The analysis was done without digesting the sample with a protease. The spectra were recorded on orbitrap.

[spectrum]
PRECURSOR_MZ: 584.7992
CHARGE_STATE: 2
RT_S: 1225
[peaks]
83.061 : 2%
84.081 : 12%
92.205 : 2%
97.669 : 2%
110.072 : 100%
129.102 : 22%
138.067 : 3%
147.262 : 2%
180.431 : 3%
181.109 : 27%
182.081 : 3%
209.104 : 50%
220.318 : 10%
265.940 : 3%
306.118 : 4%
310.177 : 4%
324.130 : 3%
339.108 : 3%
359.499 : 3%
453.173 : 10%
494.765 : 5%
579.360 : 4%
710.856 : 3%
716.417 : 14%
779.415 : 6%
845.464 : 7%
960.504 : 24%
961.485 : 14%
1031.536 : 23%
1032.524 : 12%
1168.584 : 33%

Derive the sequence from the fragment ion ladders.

Taking the precursor at m/z 584.7992 with its charge of 2+, we get a neutral mass of 1167.584 Da.

In the y series, reading runs from the C-terminus and begins at water plus a proton (19.018):
y1 182.081: +163.063 = Y
y2 310.177: +128.096 = K
y4 579.360: +269.183 = tentatively L/I + R, order unknown
y5 716.417: +137.057 = H
y6 845.464: +129.047 = E
y7 960.504: +115.040 = D
y8 1031.536: +71.032 = A
Last y ion to MH+: 137.06 = H

The b ions, taken from the N-terminus, build up from a proton (1.007):
b2 209.104: +208.097 = tentatively A + H, order unknown
b3 324.130: +115.026 = D
b4 453.173: +129.043 = E

What the steps support is HADEH{269.183}KY; they leave the rest open.

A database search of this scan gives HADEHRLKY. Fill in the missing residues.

- RL: calculated 269.185, observed 269.183
Whole peptide: calculated 1167.579 Da, measured 1167.584.

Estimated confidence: 99%
What each peak is: 84.081 [imm K-NH3]; 110.072 [imm H]; 181.109 [a2]; 182.081 [y1]; 209.104 [b2]; 306.118 [b3-H2O]; 310.177 [y2]; 324.130 [b3]; 453.173 [b4]; 579.360 [y4]; 716.417 [y5]; 845.464 [y6]; 960.504 [y7]; 1031.536 [y8]; 1168.584 [p]